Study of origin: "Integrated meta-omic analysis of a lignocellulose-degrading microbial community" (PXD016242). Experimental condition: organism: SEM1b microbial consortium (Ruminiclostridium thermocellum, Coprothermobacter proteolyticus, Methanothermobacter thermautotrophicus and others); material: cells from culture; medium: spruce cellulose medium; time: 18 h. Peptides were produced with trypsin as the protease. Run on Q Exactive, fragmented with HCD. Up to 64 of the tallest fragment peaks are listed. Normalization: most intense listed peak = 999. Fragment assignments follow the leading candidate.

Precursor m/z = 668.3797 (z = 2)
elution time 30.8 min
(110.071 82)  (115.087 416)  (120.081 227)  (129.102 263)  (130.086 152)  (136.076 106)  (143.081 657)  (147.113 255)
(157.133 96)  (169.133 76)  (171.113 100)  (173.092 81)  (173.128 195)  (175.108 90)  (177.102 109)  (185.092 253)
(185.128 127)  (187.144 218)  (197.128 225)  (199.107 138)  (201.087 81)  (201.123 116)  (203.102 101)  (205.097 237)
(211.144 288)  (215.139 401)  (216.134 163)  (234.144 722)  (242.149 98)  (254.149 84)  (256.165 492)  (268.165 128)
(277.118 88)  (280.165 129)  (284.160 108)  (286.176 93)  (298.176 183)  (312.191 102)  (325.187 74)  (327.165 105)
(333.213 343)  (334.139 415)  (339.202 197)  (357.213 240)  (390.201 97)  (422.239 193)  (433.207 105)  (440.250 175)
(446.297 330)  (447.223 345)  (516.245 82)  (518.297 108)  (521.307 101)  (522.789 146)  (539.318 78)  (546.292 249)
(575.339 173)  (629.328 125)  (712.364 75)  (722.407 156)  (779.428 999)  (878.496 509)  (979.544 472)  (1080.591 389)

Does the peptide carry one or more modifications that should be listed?
No, nothing to report.

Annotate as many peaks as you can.
y1 147.113
y2 234.144
y3 333.213
y4 446.297
y5 575.339
y6 722.407
y7 779.428
y8 878.496
y9 979.544
y10 1080.591
b2 143.081
b3 256.165
b4 357.213
y1-H2O 129.102
y1-NH3 130.086
y2-H2O 216.134
b4-H2O 339.202
b5-H2O 440.250
b6-H2O 539.318
a2 115.087
internal AL-CO 157.133
internal TV-CO 173.128
internal TT-CO 175.108
internal GF-CO 177.102
internal TT-H2O 185.092
internal AL 185.128
internal LT-CO 187.144
internal LT-H2O 197.128
internal TV 201.123
internal TT 203.102
internal GF 205.097
internal LT 215.139
internal ALT-H2O 268.165
internal FE 277.118
internal ALT 286.176
internal GFE 334.139
internal FEL 390.201
internal VGFE 433.207
internal GFEL 447.223
Imm-F 120.081

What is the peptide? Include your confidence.
AALTTVGFELVSK (99%)

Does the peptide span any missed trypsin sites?
None.